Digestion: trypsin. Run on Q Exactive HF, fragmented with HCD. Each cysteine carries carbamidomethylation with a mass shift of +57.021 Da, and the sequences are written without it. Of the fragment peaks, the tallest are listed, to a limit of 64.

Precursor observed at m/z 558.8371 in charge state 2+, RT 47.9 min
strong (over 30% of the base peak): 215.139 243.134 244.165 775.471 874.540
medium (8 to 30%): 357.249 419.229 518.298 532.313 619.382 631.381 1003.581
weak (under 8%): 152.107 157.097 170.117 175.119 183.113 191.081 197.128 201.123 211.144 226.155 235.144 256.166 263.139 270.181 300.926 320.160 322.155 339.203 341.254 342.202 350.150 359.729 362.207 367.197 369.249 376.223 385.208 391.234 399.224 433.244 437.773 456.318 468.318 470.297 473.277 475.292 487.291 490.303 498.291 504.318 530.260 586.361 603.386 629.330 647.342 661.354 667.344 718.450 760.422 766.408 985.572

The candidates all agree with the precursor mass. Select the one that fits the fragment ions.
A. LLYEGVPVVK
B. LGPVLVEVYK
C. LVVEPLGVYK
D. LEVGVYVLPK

D: LEVGVYVLPK.

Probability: 0.99
Interpreted peaks:
157.097 internal VG
211.144 internal LP
215.139 a(2)
226.155 y(2)-H2O
235.144 internal VY-CO
243.134 b(2)
244.165 y(2)
256.166 internal VGV
263.139 internal VY
320.160 internal GVY
342.202 b(3)
357.249 y(3)
359.729 y(6)^2+
362.207 internal VYV
376.223 internal YVL
385.208 internal EVGV
399.224 b(4)
419.229 internal VGVY
437.773 y(8)^2+
456.318 y(4)
470.297 a(5)
473.277 internal YVLP
475.292 internal VYVL
498.291 b(5)
619.382 y(5)
661.354 b(6)
718.450 y(6)
760.422 b(7)
775.471 y(7)
874.540 y(8)
985.572 y(9)-H2O
1003.581 y(9)